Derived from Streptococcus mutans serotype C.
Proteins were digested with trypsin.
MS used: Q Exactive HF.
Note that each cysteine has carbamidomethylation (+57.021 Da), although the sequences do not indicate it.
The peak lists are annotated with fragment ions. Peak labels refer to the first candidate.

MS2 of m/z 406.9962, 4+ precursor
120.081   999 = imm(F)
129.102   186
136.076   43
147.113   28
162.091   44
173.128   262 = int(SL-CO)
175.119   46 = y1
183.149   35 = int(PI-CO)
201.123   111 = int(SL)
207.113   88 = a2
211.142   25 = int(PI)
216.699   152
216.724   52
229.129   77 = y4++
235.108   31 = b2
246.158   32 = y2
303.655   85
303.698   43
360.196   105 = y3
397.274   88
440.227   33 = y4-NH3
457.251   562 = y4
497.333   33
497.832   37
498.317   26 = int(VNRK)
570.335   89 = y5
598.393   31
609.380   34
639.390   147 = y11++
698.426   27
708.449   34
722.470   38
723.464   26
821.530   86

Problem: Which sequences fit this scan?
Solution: FSLVNRKPILPNAR, very strong, 99%

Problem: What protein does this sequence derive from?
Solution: Ribosomal RNA small subunit methyltransferase H (rsmH, Q8DVM7), residues 282 to 295.

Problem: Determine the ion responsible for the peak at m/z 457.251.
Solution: At m/z 457.251: y4, corresponding to the last 4 residues (PNAR), charge 1+.

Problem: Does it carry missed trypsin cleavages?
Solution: The missed-cleavage count is 1, with no cut after R6.

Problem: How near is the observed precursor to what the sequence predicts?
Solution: m/z calculated: 406.9966. Resulting error: -1.0 ppm.